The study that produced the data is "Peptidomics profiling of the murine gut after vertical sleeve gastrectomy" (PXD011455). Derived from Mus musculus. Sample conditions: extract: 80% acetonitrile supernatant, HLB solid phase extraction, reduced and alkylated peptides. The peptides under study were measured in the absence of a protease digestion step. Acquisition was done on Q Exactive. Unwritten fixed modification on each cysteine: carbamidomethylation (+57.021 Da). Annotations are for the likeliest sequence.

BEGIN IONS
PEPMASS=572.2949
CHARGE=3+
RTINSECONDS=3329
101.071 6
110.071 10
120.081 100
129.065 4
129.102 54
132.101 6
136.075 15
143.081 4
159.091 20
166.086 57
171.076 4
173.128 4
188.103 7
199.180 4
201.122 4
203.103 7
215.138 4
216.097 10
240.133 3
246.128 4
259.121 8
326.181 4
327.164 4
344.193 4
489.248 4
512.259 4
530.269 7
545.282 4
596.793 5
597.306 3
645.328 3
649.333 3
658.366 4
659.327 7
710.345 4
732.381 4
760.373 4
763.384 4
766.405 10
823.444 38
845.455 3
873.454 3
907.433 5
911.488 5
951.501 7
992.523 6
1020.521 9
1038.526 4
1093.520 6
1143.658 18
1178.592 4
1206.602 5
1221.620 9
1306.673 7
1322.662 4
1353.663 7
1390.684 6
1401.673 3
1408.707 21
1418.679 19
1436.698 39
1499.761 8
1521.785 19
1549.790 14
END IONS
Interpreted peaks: y(1)+ = 166.086, y(7)+ = 823.444, y(8)+ = 951.501, y(9)+ = 1038.526, y(12)+ = 1499.761, b(2)+ = 216.097, b(3)+ = 344.193, b(4)+ = 530.269, b(10)++ = 596.793, b(11)++ = 645.328, b(12)+ = 1436.698, b(13)+ = 1549.790, y(9)-H2O+ = 1020.521, y(11)-H2O+ = 1353.663, b(3)-H2O+ = 326.181, b(3)-NH3+ = 327.164, b(4)-H2O+ = 512.259, b(5)-H2O+ = 659.327, b(12)-H2O+ = 1418.679, b(12)-NH3++ = 710.345, b(13)-H2O++ = 766.405, a(2)+ = 188.103, a(12)+ = 1408.707, a(13)+ = 1521.785, Imm-Q = 101.071, Imm-F = 120.081, Imm-W = 159.091
Proposed peptide: NTKWFSQGSRPFIF (prob. 0.99)
PTMs: none
Formula: C82H115N21O20
Calculated mass: 1713.8627 Da
Error: +0.1 ppm
Explained intensity: 63%
Backbone bonds with an ion: 10 of 13
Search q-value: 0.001
Neutral mass: 1713.863 Da
Order not fixed by the main ion series: N1-T2, G8-R10